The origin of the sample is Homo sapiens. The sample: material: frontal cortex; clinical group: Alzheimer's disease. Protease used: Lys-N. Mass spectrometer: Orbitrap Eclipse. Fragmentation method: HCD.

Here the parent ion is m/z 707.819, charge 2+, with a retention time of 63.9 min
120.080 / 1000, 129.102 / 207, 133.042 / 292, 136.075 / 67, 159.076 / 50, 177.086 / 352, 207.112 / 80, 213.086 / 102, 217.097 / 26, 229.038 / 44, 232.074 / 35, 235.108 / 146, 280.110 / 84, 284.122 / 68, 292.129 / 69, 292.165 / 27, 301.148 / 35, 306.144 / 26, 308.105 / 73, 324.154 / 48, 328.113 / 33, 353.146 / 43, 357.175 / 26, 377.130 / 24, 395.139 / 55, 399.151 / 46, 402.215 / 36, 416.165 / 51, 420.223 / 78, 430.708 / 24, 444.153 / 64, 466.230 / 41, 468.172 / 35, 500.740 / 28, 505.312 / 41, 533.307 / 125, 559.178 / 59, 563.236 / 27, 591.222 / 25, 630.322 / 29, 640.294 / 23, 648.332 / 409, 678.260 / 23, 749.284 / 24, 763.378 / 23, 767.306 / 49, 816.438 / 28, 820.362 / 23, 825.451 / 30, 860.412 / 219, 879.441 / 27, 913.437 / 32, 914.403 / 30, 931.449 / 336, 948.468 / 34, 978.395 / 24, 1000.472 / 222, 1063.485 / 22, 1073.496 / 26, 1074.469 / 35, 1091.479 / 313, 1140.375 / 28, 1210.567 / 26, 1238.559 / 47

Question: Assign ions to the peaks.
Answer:
120.080: immonium F
648.332: b5
177.086: y2
931.449: b8
1091.479: b9
133.042: immonium C(cam)
860.412: b7
235.108: int FS
533.307: b4
213.086: int DP
280.110: int C[Carbamidomethyl]F-CO
207.112: int FS-CO
420.223: b3
308.105: int C[Carbamidomethyl]F
292.129: int YQ
284.122: int PDA
136.075: immonium Y
444.153: int PDAC[Carbamidomethyl]
395.139: int C[Carbamidomethyl]FS
159.076: y2-H2O
767.306: y7
324.154: y3
1238.559: b10
399.151: int DPDA
466.230: b8 2+
505.312: a4
402.215: b3-H2O
232.074: int AC[Carbamidomethyl]
328.113: int DPD
913.437: b8-H2O
630.322: b5-H2O
292.165: b2
217.097: int FS-H2O
357.175: int QID
306.144: y3-H2O
591.222: int PDAC[Carbamidomethyl]F
749.284: y7-H2O
430.708: b7 2+
1063.485: a9

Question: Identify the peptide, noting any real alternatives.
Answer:
1. KYQIDPDAC[Carbamidomethyl]FSA [confident]

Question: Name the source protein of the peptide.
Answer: Non-selective voltage-gated ion channel VDAC1 (VDAC1, P21796), residues 224 to 235.

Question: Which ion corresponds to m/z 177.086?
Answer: The m/z 177.086 peak is y2, meaning the last 2 residues (SA), charge 1+.

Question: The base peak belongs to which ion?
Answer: The peak at m/z 120.080 is immonium F: the immonium ion of phenylalanine.

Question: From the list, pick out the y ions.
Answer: y2, y3 and y7.